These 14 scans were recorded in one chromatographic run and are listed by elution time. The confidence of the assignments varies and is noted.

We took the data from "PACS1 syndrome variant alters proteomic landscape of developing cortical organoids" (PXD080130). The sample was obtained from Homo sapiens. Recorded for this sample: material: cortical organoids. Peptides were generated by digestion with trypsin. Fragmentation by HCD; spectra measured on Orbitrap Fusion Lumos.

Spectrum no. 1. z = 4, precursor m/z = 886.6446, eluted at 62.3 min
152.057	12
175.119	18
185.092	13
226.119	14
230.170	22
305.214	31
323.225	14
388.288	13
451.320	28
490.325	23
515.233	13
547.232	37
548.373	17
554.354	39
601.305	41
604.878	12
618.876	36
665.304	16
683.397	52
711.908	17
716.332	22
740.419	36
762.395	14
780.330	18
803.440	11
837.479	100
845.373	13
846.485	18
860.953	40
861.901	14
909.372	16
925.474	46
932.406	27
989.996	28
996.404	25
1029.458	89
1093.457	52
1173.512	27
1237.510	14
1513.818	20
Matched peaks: y1+ = 175.119 | y6+ = 665.304 | y7+ = 780.330 | y8+ = 909.372 | y9+ = 996.404 | y10+ = 1093.457 | y10++ = 547.232 | y12+ = 1237.510 | b3++ = 490.325 | b4++ = 554.354 | b5++ = 618.876 | b6++ = 683.397 | b7++ = 711.908 | b8++ = 740.419 | y6-CH4SO+ = 601.305 | y7-CH4SO+ = 716.332 | y8-CH4SO+ = 845.373 | y9-CH4SO+ = 932.406 | y10-CH4SO+ = 1029.458 | y10-CH4SO++ = 515.233 | y12-CH4SO+ = 1173.512 | b10-H3PO4++ = 803.440 | b11-H3PO4++ = 860.953 | b12-H3PO4++ = 925.474 | b13-H3PO4++ = 989.996 | int SP = 185.092 | intact tag = 305.214
Leading candidate: (tmtpro)-EK(tmtpro)LQEEGGGS(ph)DEEETGSPSEDGM(ox)QSAR
Confidence in the match: near certain, 99%
Formula: C126[13C]14H226N35[15N]4O63PS; Precursor neutral mass: 3542.549 Da

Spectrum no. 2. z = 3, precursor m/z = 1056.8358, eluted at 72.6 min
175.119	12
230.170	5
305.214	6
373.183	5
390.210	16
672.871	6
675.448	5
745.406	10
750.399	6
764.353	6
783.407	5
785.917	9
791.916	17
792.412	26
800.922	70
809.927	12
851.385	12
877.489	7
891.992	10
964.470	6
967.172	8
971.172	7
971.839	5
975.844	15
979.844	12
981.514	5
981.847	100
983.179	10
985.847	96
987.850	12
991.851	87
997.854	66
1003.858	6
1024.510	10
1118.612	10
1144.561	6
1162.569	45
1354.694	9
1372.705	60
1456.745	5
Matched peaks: y1+ = 175.119 | y3+ = 390.210 | y7+ = 764.353 | y8+ = 851.385 | y9+ = 964.470 | y11+ = 1162.569 | y13+ = 1372.705 | b7+ = 1118.612 | y3-NH3+ = 373.183 | y11-H2O+ = 1144.561 | y13-H2O+ = 1354.694 | a3+ = 675.448 | intact tag = 305.214
Leading candidate: (tmtpro)-LREQGTESRSS(ph)T(ph)PLPTISSSAENTR
Confidence in the match: long shot, 30%
Other candidates: (tmtpro)-LREQGTESRS(ph)ST(ph)PLPTISSSAENTR, long shot, 20%; (tmtpro)-LREQGTES(ph)RSST(ph)PLPTISSSAENTR, long shot, 20%; something unlisted, long shot, 30%
Positional isomers that this scan does not fully resolve.
Precursor neutral mass: 3167.486 Da

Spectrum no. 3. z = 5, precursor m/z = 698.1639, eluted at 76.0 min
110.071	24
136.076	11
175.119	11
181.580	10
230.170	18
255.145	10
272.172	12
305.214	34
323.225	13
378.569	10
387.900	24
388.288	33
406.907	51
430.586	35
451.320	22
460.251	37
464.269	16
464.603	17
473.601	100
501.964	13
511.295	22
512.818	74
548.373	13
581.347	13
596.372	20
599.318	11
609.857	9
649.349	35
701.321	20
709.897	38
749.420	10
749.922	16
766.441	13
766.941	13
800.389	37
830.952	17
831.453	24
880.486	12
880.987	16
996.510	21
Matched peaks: y1+ = 175.119 | y2+ = 272.172 | y4+ = 460.251 | b4++ = 512.818 | b5++ = 581.347 | b5+++ = 387.900 | b6++ = 609.857 | b6+++ = 406.907 | b7+++ = 430.586 | b8++ = 709.897 | b8+++ = 473.601 | b9++ = 766.441 | b9+++ = 511.295 | y2-NH3+ = 255.145 | y7-H3PO4+ = 701.321 | y8-H3PO4+ = 800.389 | y10-H3PO4+ = 996.510 | int YK(tmtpro) = 596.372 | immonium H = 110.071 | immonium Y = 136.076 | intact tag = 305.214 | b9++ iso1 = 766.941
Leading candidate: (tmtpro)-AK(tmtpro)TDHGAEIVYK(tmtpro)S(ph)PVVS(ph)GDTSPR
Confidence in the match: very likely, 85%
Other candidates: (tmtpro)-AK(tmtpro)TDHGAEIVY(ph)K(tmtpro)SPVVS(ph)GDTSPR, long shot, 10%
Positional isomers that this scan does not fully resolve.
Formula: C128[13C]21H245N33[15N]6O51P2; Precursor neutral mass: 3485.783 Da

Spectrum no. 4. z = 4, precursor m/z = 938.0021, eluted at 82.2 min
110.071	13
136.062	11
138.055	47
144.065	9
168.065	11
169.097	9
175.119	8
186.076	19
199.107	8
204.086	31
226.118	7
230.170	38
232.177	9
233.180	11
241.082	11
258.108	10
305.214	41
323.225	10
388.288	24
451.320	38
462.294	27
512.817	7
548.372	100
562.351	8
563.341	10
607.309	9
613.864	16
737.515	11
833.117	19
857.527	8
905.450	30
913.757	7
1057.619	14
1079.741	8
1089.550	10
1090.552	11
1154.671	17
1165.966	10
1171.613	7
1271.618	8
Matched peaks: y1+ = 451.320 | y2+ = 548.372 | y7+ = 1057.619 | y8+ = 1154.671 | b1+ = 737.515 | b3++ = 462.294 | b4++ = 512.817 | b5++ = 563.341 | b6++ = 613.864 | int PPPLSD = 607.309 | intact tag = 305.214
Leading candidate: (tmtpro)-K(tmtpro)ADTTTPTTSAITASRSES(ph)PPPLSDPK(tmtpro)
Confidence in the match: long shot, 35%
Other candidates: (tmtpro)-K(tmtpro)ADTTTPTTS(ph)AITASRSESPPPLSDPK(tmtpro), long shot, 10%; (tmtpro)-K(tmtpro)ADTTTPTTSAITAS(ph)RSESPPPLSDPK(tmtpro), long shot, 10%; (tmtpro)-K(tmtpro)ADTTTPTTSAITASRS(ph)ESPPPLSDPK(tmtpro), long shot, 5%; something unlisted, toss-up, 40%
Positional isomers that this scan does not fully resolve.
Precursor neutral mass: 3747.979 Da

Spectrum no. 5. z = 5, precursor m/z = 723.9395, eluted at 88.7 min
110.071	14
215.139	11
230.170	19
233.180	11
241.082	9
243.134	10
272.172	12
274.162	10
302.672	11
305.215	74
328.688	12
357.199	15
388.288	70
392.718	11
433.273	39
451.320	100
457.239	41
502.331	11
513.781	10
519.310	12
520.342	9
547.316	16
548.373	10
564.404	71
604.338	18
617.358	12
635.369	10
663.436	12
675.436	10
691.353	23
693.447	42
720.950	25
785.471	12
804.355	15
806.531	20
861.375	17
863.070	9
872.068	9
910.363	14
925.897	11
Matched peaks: y1+ = 451.320 | y2+ = 564.404 | y3+ = 693.447 | y4+ = 806.531 | y6++ = 663.436 | y7++ = 720.950 | y8++ = 785.471 | b1+ = 433.273 | b2+ = 547.316 | b3+ = 604.338 | y3-H2O+ = 675.436 | b13-H3PO4++ = 910.363 | int IE-CO = 215.139 | int IE = 243.134 | int SK(tmtpro)-H2O = 502.331 | int SK(tmtpro) = 520.342 | int DSK(tmtpro)-H2O = 617.358 | int DSK(tmtpro) = 635.369 | intact tag = 305.215
Leading candidate: (tmtpro)-QNGS(ph)NDS(ph)DRYSDNEEDSK(tmtpro)IELK(tmtpro)
Confidence in the match: long shot, 30%
Other candidates: (tmtpro)-QNGS(ph)NDSDRYS(ph)DNEEDSK(tmtpro)IELK(tmtpro), long shot, 25%; (tmtpro)-QNGS(ph)NDSDRY(ph)SDNEEDSK(tmtpro)IELK(tmtpro), long shot, 15%; (tmtpro)-QNGSNDS(ph)DRYS(ph)DNEEDSK(tmtpro)IELK(tmtpro), long shot, 15%; something unlisted, long shot, 15%
Positional isomers that this scan does not fully resolve.
Precursor neutral mass: 3614.661 Da

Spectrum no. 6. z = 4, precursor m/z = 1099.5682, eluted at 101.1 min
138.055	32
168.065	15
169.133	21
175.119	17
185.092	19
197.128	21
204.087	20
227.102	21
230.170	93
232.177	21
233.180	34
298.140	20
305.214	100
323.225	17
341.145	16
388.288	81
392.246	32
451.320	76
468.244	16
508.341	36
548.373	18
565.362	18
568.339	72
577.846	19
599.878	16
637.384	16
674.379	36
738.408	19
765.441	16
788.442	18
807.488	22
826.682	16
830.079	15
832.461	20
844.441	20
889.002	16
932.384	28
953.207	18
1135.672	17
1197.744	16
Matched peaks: y1+ = 451.320 | y2+ = 508.341 | y3+ = 637.384 | y4+ = 765.441 | y5+ = 1197.744 | b1+ = 392.246 | b6-H3PO4+ = 1135.672 | b6-H3PO4++ = 568.339 | b8-H3PO4++ = 674.379 | b9-H3PO4++ = 738.408 | int PDQ = 341.145 | intact tag = 305.214
Leading candidate: (tmtpro)-SGK(tmtpro)QGS(ph)PDQVSPVSEMTSTSLYQDK(tmtpro)QEGK(tmtpro)
Confidence in the match: very likely, 85%
Other candidates: something unlisted, long shot, 15%
Formula: C160[13C]28H309N40[15N]8O66PS; Precursor neutral mass: 4394.244 Da

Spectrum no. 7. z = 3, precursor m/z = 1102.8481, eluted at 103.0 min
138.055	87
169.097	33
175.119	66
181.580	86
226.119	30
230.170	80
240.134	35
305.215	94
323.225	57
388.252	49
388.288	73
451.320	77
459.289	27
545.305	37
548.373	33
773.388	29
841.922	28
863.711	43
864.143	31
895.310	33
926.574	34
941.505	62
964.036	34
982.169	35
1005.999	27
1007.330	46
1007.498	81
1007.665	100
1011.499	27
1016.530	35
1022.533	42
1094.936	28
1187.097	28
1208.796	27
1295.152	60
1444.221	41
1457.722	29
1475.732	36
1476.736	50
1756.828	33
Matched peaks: y1+ = 175.119 | y4+ = 545.305 | y8+ = 941.505 | y14+ = 1475.732 | b6+ = 1011.499 | y14-H2O+ = 1457.722 | y17-H2O+ = 1756.828 | b2-CH4SO+ = 459.289 | intact tag = 305.215 | y14+ iso1 = 1476.736
Leading candidate: (tmtpro)-M(ox)APT(ph)PIPTRS(ph)PSDSSTASTPVAEQIER
Confidence in the match: long shot, 20%
Other candidates: (tmtpro)-M(ox)APT(ph)PIPTRSPSDSSTAST(ph)PVAEQIER, long shot, 10%; (tmtpro)-M(ox)APT(ph)PIPTRSPS(ph)DSSTASTPVAEQIER, long shot, 10%; something unlisted, toss-up, 60%
Positional isomers that this scan does not fully resolve.
Precursor neutral mass: 3305.522 Da

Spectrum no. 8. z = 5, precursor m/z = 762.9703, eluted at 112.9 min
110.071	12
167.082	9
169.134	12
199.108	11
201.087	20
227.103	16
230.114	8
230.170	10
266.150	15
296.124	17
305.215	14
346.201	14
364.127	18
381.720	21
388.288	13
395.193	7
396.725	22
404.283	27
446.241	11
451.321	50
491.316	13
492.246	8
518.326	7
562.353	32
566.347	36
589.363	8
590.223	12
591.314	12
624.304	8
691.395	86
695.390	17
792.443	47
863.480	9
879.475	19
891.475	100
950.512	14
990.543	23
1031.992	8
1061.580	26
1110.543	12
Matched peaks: y1+ = 451.321 | y2+ = 566.347 | y3+ = 695.390 | y4+ = 792.443 | y4++ = 396.725 | y5+ = 879.475 | y6+ = 950.512 | y7+ = 1110.543 | y8++ = 624.304 | b1+ = 404.283 | b2+ = 491.316 | b3+ = 562.353 | b4+ = 691.395 | b6+ = 891.475 | b7+ = 990.543 | b8+ = 1061.580 | a6+ = 863.480 | int PE-CO = 199.108 | int AE = 201.087 | int PE = 227.103 | int TQ = 230.114 | int PVS(ph) = 364.127 | int PVS(ph)PE = 590.223 | immonium H = 110.071 | intact tag = 305.215
Leading candidate: (tmtpro)-VSAEAEVAPVS(ph)PEVTQEVVEEHC(cam)ASPEDK(tmtpro)
Confidence in the match: very likely, 85%
Other candidates: (tmtpro)-VSAEAEVAPVSPEVT(ph)QEVVEEHC(cam)ASPEDK(tmtpro), long shot, 10%
Positional isomers that this scan does not fully resolve.
Formula: C147[13C]14H259N36[15N]4O61PS; Precursor neutral mass: 3809.815 Da

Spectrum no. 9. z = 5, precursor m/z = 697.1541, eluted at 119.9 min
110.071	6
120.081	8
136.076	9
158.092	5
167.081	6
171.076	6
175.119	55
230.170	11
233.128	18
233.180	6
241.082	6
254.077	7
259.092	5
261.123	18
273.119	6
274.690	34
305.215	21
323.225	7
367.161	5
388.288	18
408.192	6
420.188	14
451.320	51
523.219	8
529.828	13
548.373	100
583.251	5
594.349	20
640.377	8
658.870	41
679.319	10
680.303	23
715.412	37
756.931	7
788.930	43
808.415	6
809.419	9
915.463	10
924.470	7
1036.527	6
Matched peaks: y1+ = 451.320 | y2+ = 548.373 | y2++ = 274.690 | b4++ = 529.828 | b5++ = 594.349 | b6++ = 658.870 | b7++ = 715.412 | b8++ = 788.930 | b11-H3PO4++ = 924.470 | int EE-H2O = 241.082 | int EE = 259.092 | immonium F = 120.081 | intact tag = 305.215
Leading candidate: (tmtpro)-SFSK(tmtpro)EELM(ox)SS(ph)DLEETAGSTSIPK(tmtpro)
Confidence in the match: long shot, 30%
Other candidates: (tmtpro)-SFSK(tmtpro)EELM(ox)S(ph)SDLEETAGSTSIPK(tmtpro), long shot, 20%; (tmtpro)-SFSK(tmtpro)EELM(ox)SSDLEETAGSTS(ph)IPK(tmtpro), long shot, 15%; (tmtpro)-SFSK(tmtpro)EELM(ox)SSDLEETAGST(ph)SIPK(tmtpro), long shot, 10%; something unlisted, long shot, 25%
Positional isomers that this scan does not fully resolve.
Precursor neutral mass: 3480.734 Da

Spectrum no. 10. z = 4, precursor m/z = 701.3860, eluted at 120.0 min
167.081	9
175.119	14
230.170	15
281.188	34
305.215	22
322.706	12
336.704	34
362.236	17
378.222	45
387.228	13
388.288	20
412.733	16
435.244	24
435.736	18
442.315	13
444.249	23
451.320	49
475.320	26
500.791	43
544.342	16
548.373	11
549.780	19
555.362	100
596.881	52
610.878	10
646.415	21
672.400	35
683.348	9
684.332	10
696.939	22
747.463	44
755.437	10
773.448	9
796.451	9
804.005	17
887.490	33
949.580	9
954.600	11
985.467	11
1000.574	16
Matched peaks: y1+ = 451.320 | y2++ = 442.315 | y4++ = 555.362 | y8++ = 796.451 | b1+ = 362.236 | b2+ = 475.320 | b6+ = 985.467 | y5-H3PO4++ = 596.881 | y6-H3PO4++ = 646.415 | y7-H3PO4++ = 696.939 | y8-H3PO4++ = 747.463 | y9-H3PO4++ = 804.005 | b3-H3PO4+ = 544.342 | b4-H3PO4+ = 672.400 | b5-H3PO4+ = 773.448 | b6-H3PO4+ = 887.490 | b7-H3PO4+ = 1000.574 | intact tag = 305.215
Leading candidate: (tmtpro)-GIS(ph)QTNLITTVT(ph)PEK(tmtpro)K(tmtpro)
Confidence in the match: near certain, 98%
Formula: C99[13C]21H209N23[15N]6O41P2; Precursor neutral mass: 2801.515 Da

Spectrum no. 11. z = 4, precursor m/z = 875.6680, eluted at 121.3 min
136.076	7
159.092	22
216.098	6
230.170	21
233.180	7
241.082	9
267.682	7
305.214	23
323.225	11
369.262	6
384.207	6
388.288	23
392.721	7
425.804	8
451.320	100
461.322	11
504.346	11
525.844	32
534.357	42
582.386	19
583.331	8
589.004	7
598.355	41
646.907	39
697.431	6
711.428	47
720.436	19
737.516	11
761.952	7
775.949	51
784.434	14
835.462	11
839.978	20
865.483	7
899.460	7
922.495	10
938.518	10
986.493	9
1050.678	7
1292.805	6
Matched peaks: y1+ = 451.320 | y2+ = 598.355 | y3+ = 784.434 | y3++ = 392.721 | y4+ = 899.460 | y5+ = 986.493 | b1+ = 737.516 | b1++ = 369.262 | b2++ = 425.804 | b3++ = 461.322 | b4+ = 1050.678 | b4++ = 525.844 | b5++ = 582.386 | b6+ = 1292.805 | b6++ = 646.907 | b7++ = 711.428 | b8++ = 775.949 | b9++ = 839.978 | y2-CH4SO+ = 534.357 | y3-CH4SO+ = 720.436 | y3-NH3++ = 384.207 | y4-CH4SO+ = 835.462 | y5-CH4SO+ = 922.495 | b11-H3PO4++ = 938.518 | int TN = 216.098 | immonium W = 159.092 | intact tag = 305.214
Leading candidate: (tmtpro)-K(tmtpro)IAELEEEQS(ph)QGS(ph)TTNSDWM(ox)K(tmtpro)
Confidence in the match: long shot, 25%
Other candidates: (tmtpro)-K(tmtpro)IAELEEEQS(ph)QGST(ph)TNSDWM(ox)K(tmtpro), long shot, 25%; (tmtpro)-K(tmtpro)IAELEEEQS(ph)QGSTT(ph)NSDWM(ox)K(tmtpro), long shot, 20%; (tmtpro)-K(tmtpro)IAELEEEQSQGS(ph)T(ph)TNSDWM(ox)K(tmtpro), long shot, 10%; something unlisted, long shot, 20%
Positional isomers that this scan does not fully resolve.
Precursor neutral mass: 3498.643 Da

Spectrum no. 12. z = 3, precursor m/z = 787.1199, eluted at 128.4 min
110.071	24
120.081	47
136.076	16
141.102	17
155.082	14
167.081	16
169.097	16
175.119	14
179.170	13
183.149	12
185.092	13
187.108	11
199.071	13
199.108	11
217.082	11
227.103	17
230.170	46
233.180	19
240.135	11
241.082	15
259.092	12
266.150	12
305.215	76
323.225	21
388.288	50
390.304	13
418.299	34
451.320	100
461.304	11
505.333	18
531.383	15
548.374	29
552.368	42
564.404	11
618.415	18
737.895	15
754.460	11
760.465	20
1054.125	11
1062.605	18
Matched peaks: y1+ = 451.320 | b1+ = 418.299 | b2+ = 531.383 | b3+ = 618.415 | y4-H3PO4++ = 505.333 | a1+ = 390.304 | precursor-H3PO4+++ = 754.460 | immonium F = 120.081 | intact tag = 305.215
Leading candidate: (tmtpro)-IISIFSGTEK(tmtpro)GS(ph)K(tmtpro)
Confidence in the match: likely, 80%
Other candidates: (tmtpro)-IISIFS(ph)GTEK(tmtpro)GSK(tmtpro), long shot, 5%; something unlisted, long shot, 15%
Positional isomers that this scan does not fully resolve.
Precursor neutral mass: 2358.338 Da

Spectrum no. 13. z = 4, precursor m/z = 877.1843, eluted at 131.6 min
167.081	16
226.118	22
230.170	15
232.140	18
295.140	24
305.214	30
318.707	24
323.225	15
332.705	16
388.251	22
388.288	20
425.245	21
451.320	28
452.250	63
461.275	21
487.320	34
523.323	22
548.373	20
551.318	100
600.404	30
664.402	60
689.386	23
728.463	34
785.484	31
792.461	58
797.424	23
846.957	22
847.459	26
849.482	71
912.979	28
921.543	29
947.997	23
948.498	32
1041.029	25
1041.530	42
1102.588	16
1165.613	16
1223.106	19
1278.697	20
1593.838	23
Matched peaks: y2+ = 232.140 | y5+ = 921.543 | y5++ = 461.275 | y7+ = 1165.613 | y8+ = 1278.697 | y9++ = 689.386 | y11+ = 1593.838 | y11++ = 797.424 | y12++ = 846.957 | y14++ = 947.997 | y16++ = 1041.029 | b1+ = 452.250 | b2+ = 551.318 | b3+ = 664.402 | b4+ = 792.461 | b5+ = 849.482 | b2-CH4SO+ = 487.320 | b3-CH4SO+ = 600.404 | b4-CH4SO+ = 728.463 | b5-CH4SO+ = 785.484 | b8-H3PO4+ = 1102.588 | a2+ = 523.323 | int PQ = 226.118 | intact tag = 305.214 | y12++ iso1 = 847.459 | y14++ iso1 = 948.498 | y16++ iso1 = 1041.530
Leading candidate: (tmtpro)-M(ox)VIQGPSS(ph)PQGEAMVTDVLEDQK(tmtpro)EGR
Confidence in the match: likely, 80%
Other candidates: (tmtpro)-M(ox)VIQGPS(ph)SPQGEAMVTDVLEDQK(tmtpro)EGR, long shot, 20%
Positional isomers that this scan does not fully resolve.
Precursor neutral mass: 3504.708 Da

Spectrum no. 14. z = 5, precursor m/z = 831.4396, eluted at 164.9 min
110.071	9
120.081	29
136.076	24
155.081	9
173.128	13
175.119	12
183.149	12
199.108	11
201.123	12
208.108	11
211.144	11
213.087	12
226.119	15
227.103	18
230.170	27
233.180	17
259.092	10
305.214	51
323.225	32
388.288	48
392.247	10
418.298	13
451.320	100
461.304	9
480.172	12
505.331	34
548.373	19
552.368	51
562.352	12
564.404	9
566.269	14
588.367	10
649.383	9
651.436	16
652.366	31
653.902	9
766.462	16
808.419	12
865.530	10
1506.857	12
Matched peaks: y1+ = 451.320 | y2+ = 552.368 | y3+ = 651.436 | y4+ = 766.462 | y5+ = 865.530 | b1+ = 392.247 | b2+ = 505.331 | b3+ = 652.366 | b3-CH4SO+ = 588.367 | b5-H3PO4+ = 808.419 | int TK(tmtpro)D = 649.383 | immonium F = 120.081 | intact tag = 305.214
Leading candidate: (tmtpro)-SLM(ox)SS(ph)PEDLTK(tmtpro)DFEELK(tmtpro)AEEVDVTK(tmtpro)
Confidence in the match: likely, 65%
Other candidates: (tmtpro)-SLM(ox)S(ph)SPEDLTK(tmtpro)DFEELK(tmtpro)AEEVDVTK(tmtpro), long shot, 25%
Positional isomers that this scan does not fully resolve.
Precursor neutral mass: 4152.162 Da